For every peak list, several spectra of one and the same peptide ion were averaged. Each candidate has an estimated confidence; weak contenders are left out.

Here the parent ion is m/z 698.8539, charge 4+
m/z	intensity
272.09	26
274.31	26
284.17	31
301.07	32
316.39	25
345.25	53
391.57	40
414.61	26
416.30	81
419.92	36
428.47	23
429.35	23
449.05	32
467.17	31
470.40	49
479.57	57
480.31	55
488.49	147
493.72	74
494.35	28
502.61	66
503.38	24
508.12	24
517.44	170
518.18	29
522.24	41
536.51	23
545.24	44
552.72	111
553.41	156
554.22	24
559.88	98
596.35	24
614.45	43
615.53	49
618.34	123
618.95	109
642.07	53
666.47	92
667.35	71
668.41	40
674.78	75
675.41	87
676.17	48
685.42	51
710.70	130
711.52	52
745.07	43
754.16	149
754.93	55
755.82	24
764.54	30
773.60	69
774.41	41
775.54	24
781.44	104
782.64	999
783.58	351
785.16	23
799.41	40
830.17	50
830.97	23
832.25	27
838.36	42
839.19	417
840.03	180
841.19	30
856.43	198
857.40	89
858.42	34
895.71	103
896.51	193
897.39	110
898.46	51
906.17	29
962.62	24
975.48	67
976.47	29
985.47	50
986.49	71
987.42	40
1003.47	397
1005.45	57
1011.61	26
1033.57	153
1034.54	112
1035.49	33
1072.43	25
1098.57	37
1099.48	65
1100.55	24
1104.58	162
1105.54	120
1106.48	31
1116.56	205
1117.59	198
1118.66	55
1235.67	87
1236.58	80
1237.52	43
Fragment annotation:
| m/z | ion |
|---|---|
| 274.31 | y(2) |
| 345.25 | y(3) |
| 416.30 | y(4) |
| 467.17 | b(4) |
| 517.44 | y(9)++ |
| 552.72 | y(10)++ |
| 553.41 | y(5) |
| 554.22 | y(5) iso1 |
| 559.88 | y(16)+++ |
| 596.35 | b(5)-H2O |
| 614.45 | b(5) |
| 618.34 | y(11)++ |
| 666.47 | y(6) |
| 685.42 | b(6) |
| 710.70 | y(13)++ |
| 754.16 | y(14)++ |
| 781.44 | y(7) |
| 782.64 | y(15)++ |
| 799.41 | b(7) |
| 839.19 | y(16)++ |
| 856.43 | b(8) |
| 857.40 | b(8) iso1 |
| 895.71 | y(17)++ |
| 896.51 | y(8) |
| 897.39 | y(8) iso1 |
| 985.47 | b(9)-H2O |
| 986.49 | b(9)-NH3 |
| 987.42 | b(9)-NH3 iso1 |
| 1003.47 | b(9) |
| 1033.57 | y(9) |
| 1034.54 | y(9) iso1 |
| 1098.57 | b(10)-H2O |
| 1104.58 | y(10) |
| 1105.54 | y(10) iso1 |
| 1116.56 | b(10) |
| 1235.67 | y(11) |
| 1236.58 | y(11) iso1 |
ID: ELSHFANGFLIGSALMAHDDLHAAVR
Confidence: 0.99
PTMs: none
Chemical formula: C124H190N36O36S
Intensity explained: 61%
Backbone bonds with an ion: 20 of 25
Organism: Escherichia coli

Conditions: The sample derives from Escherichia coli. Fragmentation used: HCD. Fragments were measured at unit resolution, so match them within 0.5 m/z.